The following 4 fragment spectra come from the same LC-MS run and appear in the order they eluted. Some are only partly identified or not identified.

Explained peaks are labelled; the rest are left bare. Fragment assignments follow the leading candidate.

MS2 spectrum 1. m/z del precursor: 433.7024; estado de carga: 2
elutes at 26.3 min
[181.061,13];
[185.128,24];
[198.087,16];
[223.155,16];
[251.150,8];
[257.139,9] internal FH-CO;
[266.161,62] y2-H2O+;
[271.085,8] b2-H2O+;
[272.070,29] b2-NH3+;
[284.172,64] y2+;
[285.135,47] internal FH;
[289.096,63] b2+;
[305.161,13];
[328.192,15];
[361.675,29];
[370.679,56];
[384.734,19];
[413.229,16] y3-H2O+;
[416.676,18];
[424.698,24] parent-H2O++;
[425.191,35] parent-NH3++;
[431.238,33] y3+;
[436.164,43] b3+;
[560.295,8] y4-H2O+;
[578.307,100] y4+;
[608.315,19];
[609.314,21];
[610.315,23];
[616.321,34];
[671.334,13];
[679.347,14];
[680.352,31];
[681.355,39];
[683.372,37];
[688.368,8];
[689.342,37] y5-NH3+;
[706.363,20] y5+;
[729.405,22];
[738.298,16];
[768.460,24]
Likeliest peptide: C(+57.02)QFFHK
Confidence: 0.95
Precursor error: -0.3 ppm | Intensity explained: 53% | Cleavages seen: 4 of 5 | Measured neutral mass: 865.390 Da

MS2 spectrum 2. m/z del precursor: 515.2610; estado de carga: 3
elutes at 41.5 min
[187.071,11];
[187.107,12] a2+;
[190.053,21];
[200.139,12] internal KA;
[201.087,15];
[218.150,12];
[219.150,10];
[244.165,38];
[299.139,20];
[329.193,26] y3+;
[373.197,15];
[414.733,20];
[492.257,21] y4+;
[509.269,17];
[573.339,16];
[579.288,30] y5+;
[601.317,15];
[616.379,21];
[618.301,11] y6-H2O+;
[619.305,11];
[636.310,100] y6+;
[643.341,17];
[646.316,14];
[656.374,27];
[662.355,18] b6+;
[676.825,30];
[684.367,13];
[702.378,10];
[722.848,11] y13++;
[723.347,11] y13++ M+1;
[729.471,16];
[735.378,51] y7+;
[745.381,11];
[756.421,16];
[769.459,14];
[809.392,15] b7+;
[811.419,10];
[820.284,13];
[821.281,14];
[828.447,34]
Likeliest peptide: VDKATFM(+15.99)VGSYGPR
Confidence: 0.99
Precursor error: +7.2 ppm | Intensity explained: 40% | Cleavages seen: 7 of 13 | Measured neutral mass: 1542.761 Da

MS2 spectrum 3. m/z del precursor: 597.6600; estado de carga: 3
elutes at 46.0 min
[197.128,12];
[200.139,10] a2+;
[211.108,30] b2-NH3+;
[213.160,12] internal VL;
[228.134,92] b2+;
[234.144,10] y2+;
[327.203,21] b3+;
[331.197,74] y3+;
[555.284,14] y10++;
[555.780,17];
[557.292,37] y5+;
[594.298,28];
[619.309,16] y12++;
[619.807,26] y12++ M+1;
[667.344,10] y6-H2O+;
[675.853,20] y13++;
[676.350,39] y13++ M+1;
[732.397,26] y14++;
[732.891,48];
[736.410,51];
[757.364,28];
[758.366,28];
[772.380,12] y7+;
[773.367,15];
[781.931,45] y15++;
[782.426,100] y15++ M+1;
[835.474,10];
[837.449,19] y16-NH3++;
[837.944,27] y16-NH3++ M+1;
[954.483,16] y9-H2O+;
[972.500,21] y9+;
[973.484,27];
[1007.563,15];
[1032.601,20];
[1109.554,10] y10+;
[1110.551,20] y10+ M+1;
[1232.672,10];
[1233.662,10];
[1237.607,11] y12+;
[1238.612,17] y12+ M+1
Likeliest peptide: VQVLLGAHSLSQPEPSK with an M+1 precursor
Confidence: 0.75
Other contenders: VQVLLGAHSLSQ(+0.98)PEPSK (prob. 0.15)
Measured neutral mass: 1789.958 Da (M+1 peak)

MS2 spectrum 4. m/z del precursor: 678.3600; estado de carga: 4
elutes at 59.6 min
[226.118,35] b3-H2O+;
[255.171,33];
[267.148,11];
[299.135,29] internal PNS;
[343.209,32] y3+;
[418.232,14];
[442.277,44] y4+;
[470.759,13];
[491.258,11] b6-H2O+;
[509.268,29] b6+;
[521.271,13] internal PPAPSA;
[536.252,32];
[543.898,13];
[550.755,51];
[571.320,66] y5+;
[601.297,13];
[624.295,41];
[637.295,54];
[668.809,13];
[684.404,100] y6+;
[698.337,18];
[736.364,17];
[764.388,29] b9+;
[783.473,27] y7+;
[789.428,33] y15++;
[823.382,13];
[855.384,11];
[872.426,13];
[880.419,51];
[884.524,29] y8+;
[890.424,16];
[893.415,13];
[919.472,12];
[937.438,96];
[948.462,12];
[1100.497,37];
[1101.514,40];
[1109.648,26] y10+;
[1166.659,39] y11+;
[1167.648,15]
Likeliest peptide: ATAPPAPSAPNSAPSNLGPQTVLEVPAR
Confidence: 0.90
Precursor error: +0.8 ppm | Intensity explained: 46% | Cleavages seen: 11 of 27 | Measured neutral mass: 2709.411 Da

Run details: Sample organism: Homo sapiens. The protein sample was treated with trypsin for digestion. Fragmentation by HCD.